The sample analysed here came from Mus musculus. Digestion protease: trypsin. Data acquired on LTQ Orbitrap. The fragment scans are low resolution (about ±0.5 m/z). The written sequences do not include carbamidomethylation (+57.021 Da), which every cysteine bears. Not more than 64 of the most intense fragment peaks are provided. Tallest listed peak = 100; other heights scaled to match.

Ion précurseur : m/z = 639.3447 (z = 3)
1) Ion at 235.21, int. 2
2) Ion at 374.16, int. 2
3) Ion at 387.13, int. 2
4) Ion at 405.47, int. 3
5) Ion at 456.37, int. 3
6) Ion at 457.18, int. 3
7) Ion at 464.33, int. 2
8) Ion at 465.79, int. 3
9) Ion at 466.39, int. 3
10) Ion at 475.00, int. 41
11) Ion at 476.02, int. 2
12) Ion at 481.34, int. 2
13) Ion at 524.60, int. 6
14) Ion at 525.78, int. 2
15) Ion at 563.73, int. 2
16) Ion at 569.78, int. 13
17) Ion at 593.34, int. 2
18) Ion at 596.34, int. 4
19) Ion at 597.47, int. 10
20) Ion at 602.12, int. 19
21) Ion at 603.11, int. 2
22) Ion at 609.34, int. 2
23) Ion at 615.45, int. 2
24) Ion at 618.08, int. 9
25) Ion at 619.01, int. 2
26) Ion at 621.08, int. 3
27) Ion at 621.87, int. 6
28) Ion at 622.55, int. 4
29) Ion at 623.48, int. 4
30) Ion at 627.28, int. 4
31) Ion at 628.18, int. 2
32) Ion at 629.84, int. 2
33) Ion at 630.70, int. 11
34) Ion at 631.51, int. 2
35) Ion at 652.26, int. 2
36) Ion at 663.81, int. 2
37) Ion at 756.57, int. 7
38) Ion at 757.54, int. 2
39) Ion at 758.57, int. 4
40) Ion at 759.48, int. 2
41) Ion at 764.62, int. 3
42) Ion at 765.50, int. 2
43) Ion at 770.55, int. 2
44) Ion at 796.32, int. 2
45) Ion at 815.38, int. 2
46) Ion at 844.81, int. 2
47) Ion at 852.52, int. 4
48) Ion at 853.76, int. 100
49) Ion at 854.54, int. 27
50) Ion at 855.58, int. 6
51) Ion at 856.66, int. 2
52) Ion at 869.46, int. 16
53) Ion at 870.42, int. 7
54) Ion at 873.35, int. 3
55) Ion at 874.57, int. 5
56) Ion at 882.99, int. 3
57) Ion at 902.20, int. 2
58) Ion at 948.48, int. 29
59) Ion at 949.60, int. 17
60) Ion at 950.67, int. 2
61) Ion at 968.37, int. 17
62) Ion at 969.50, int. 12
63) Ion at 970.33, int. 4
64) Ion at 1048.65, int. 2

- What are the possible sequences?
  LPPGEYVLVPSTFEPHK(+6) [high, 99%]

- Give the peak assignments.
  * 387.13 = y3
* 475.00 = y8++
* 569.78 = y15+++
* 602.12 = y16+++
* 630.70 = y11++
* 853.76 = y15++
* 869.46 = b8
* 870.42 = b8 isotope
* 948.48 = y8
* 949.60 = y8 isotope
* 968.37 = b9
* 969.50 = b9 isotope

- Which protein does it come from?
  Calpain-2 catalytic subunit (Capn2, O08529), residues 477 to 493 (not unique: other genes encoding it, 1).

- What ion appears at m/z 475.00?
  The signal at m/z 475.00 is annotated y8++: the last 8 residues (PSTFEPHK), charge 2+.